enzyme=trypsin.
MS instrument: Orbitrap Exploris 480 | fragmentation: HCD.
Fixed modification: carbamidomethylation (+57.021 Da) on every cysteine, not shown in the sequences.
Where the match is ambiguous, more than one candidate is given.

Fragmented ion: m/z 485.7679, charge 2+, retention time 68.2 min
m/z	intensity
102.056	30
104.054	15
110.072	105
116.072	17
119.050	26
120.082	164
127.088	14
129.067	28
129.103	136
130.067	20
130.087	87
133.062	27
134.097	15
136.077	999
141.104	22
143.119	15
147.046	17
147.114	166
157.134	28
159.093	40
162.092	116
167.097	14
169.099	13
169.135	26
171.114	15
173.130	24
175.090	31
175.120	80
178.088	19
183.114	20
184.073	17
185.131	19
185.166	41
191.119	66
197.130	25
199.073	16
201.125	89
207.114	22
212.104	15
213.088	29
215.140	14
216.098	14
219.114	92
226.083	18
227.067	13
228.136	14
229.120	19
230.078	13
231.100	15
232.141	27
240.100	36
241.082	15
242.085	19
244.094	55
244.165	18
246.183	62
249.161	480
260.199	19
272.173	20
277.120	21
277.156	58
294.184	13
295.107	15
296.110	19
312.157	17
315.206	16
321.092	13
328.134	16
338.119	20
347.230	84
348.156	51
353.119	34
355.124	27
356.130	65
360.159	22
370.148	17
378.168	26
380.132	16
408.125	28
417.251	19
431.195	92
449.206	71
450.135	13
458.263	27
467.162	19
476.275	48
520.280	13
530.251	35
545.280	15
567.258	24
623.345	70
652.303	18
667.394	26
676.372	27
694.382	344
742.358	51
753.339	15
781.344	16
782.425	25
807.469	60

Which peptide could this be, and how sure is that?
* YIAFETVK (near certain)

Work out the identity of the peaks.
y1	147.114
y2	246.183
y3	347.230
y4	476.275
y5	623.345
y6	694.382
y7	807.469
b2	277.156
y1-H2O	129.103
y1-NH3	130.087
y4-H2O	458.263
y6-H2O	676.372
a2	249.161
internal IA-CO	157.134
internal TV-CO	173.130
internal TV-H2O	183.114
internal IA	185.131
internal AF-CO	191.119
internal TV	201.125
internal ET-H2O	213.088
internal AF	219.114
internal ET	231.100
internal FE	277.120
internal AFE	348.156
internal FET-H2O	360.159
internal FET	378.168
internal AFET	449.206
imm E	102.056
imm F	120.082
imm Y	136.077

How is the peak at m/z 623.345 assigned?
Identity of m/z 623.345: y5 - the last 5 residues (FETVK), charge 1+.

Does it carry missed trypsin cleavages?
None were missed.

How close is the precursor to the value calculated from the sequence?
The calculated m/z comes out at 485.7658, for an error of +4.2 ppm.

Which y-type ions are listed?
y1, y2, y3, y4, y5, y6 and y7.